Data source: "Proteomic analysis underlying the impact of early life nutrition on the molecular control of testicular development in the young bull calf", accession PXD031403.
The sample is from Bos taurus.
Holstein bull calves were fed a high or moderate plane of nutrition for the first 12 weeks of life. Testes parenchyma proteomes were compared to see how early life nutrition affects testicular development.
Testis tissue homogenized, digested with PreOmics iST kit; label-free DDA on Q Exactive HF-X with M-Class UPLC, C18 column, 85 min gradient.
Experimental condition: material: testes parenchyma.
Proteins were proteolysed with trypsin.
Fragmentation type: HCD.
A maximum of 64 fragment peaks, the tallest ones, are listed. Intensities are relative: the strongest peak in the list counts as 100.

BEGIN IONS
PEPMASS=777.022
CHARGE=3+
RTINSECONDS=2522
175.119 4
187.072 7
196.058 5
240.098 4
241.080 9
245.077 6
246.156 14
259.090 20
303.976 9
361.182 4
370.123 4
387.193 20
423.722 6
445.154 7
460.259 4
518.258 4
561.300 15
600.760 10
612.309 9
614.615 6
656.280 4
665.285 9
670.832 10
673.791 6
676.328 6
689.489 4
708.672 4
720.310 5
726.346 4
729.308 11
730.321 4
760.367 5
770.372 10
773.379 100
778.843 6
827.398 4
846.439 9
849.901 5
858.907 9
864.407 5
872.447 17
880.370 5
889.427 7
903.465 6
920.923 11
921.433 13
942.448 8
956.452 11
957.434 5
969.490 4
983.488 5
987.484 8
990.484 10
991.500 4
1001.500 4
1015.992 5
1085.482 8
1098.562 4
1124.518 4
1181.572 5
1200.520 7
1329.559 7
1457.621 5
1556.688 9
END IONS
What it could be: {"SGDRPVSAGEEDEQVPDSIDAR": "99%"}
Molecular formula: C93H149N29O41 | Matched intensity: 62% | Bond coverage: 15 of 21 | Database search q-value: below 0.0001 | From protein: Cytosolic iron-sulfur assembly component 2B (CIAO2B, E1BC22) | Position in protein: 23-44 | Residues whose order the peaks leave open: S1-R4, P5-V6, S7-A8, S18-I19
What each peak is: y(1) = 175.119, GE internal = 187.072, EE-H2O internal = 241.080, ED internal = 245.077, y(2) = 246.156, EE internal = 259.090, y(3) = 361.182, y(7)++ = 387.193, y(5) = 561.300, b(12)++ = 600.760, b(6) = 612.309, b(13)-H2O++ = 656.280, b(13)++ = 665.285, y(6) = 676.328, b(14)-H2O++ = 720.310, b(14)++ = 729.308, b(8) = 770.372, y(7) = 773.379, b(15)++ = 778.843, b(9) = 827.398, y(8) = 872.447, b(10) = 956.452, y(18)++ = 957.434, y(9)-NH3 = 983.488, b(11) = 1085.482, b(12) = 1200.520, b(13) = 1329.559, b(14) = 1457.621, b(15) = 1556.688